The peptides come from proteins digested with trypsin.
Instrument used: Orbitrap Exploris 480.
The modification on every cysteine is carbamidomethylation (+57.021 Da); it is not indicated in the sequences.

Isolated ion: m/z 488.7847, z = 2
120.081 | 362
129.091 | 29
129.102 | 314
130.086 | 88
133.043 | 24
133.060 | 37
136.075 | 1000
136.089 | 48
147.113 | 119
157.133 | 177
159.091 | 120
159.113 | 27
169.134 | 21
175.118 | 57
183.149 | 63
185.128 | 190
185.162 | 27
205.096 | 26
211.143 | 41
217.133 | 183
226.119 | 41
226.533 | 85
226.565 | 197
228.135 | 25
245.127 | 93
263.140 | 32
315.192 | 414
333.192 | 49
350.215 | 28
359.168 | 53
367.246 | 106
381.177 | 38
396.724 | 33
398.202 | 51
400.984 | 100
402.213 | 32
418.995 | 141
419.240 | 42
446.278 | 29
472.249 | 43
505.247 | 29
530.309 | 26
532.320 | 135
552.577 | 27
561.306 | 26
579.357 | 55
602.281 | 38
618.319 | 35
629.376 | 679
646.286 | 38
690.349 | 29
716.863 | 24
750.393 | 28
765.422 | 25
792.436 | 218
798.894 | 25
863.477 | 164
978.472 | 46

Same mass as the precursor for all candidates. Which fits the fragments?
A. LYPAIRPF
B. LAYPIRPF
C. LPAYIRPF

B, LAYPIRPF.

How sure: 0.99
Fragment ions: Imm-F (120.081), Imm-Y (136.075), a2 (157.133), internal PI-CO (183.149), b2 (185.128), internal PI (211.143), y2-H2O (245.127), y2 (263.140), y5++ (315.192), internal PIR (367.246), y6++ (396.724), y3-NH3 (402.213), y3 (419.240), internal YPIR (530.309), y4 (532.320), y5 (629.376), y6 (792.436), y7 (863.477)